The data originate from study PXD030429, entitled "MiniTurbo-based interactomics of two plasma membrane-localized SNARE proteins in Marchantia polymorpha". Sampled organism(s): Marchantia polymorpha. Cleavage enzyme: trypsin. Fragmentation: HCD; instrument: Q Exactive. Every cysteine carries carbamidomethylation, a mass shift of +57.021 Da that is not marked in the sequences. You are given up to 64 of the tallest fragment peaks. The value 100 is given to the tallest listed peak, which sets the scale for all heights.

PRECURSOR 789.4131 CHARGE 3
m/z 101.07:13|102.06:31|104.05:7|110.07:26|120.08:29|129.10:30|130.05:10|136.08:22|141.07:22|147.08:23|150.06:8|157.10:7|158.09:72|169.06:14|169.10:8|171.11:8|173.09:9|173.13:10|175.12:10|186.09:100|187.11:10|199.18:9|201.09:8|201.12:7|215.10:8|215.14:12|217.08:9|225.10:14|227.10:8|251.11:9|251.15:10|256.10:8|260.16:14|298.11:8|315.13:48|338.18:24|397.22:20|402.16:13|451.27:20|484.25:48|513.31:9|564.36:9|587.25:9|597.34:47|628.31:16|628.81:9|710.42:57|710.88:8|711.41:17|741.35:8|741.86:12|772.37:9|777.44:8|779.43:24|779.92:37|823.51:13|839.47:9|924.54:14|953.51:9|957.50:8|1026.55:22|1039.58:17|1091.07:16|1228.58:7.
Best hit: NAESNAEVKGLDVDTLIISHIQ (secure, 99%)
Modifications: none; Monoisotopic mass: 2365.2125 Da; Error: +2.1 ppm; Intensity explained: 68%; Bond coverage: 13 of 21; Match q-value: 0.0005; Measured neutral mass: 2365.217 Da
Ion assignments: {"147.08": "y1", "260.16": "y2", "397.22": "y3", "484.25": "y4", "597.34": "y5", "710.42": "y6", "823.51": "y7", "1039.58": "y9", "1026.55": "y19++", "1091.07": "y20++", "186.09": "b2", "315.13": "b3", "402.16": "b4", "587.25": "b6", "1228.58": "b12", "772.37": "b15++", "130.05": "y1-NH3", "169.06": "b2-NH3", "298.11": "b3-NH3", "158.09": "a2", "171.11": "int GL", "173.09": "int AE-CO", "173.13": "int IS-CO", "187.11": "int DV-CO", "201.09": "int AE", "201.12": "int IS", "215.10": "int DV", "215.14": "int TL", "217.08": "int ES", "225.10": "int SH", "251.15": "int HI", "338.18": "int ISH", "451.27": "int IISH", "101.07": "Imm-Q", "102.06": "Imm-E", "110.07": "Imm-H"}